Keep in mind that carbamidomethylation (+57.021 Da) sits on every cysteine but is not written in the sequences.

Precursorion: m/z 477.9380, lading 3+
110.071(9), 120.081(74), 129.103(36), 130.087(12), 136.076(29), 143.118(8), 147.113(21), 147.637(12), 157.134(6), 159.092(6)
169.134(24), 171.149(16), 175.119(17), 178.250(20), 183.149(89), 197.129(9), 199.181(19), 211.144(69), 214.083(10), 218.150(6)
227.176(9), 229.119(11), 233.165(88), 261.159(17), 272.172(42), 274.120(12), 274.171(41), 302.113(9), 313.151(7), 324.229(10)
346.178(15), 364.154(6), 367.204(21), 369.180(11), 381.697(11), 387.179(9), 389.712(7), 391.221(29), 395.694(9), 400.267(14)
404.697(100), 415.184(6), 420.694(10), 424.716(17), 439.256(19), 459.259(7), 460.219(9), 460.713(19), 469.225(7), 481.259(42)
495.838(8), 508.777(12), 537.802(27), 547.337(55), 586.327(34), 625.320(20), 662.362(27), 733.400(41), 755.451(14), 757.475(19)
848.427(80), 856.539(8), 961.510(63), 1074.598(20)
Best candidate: LFPLIDAN(+0.98)FKPR
Confidence in the match: medium
Next best: LFPIIDAN(+0.98)FKPR - very low
Precursor neutral mass: 1430.792 Da
Marked peaks under the best match: {"175.119": "y1", "272.172": "y2", "400.267": "y3", "547.337": "y4", "274.171": "y4^2", "662.362": "y5", "733.400": "y6", "367.204": "y6^2", "848.427": "y7", "424.716": "y7^2", "961.510": "y8", "481.259": "y8^2", "1074.598": "y9", "537.802": "y9^2", "586.327": "y10^2", "391.221": "y10^3", "261.159": "b2", "233.165": "a2", "183.149": "int. PL-CO", "199.181": "int. LI-CO", "211.144": "int. PL", "227.176": "int. LI", "229.119": "int. ID", "324.229": "int. PLI", "415.184": "int. IDAN(+0.98)", "439.256": "int. PLID", "625.320": "int. PLIDAN(+0.98)", "120.081": "imm. F"}

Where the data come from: The biological source of the sample is Moorella thermoacetica ATCC 39073. Sample conditions: strain: ATCC 39073. enzyme=trypsin. Instrument and fragmentation method: Orbitrap Fusion Lumos, HCD.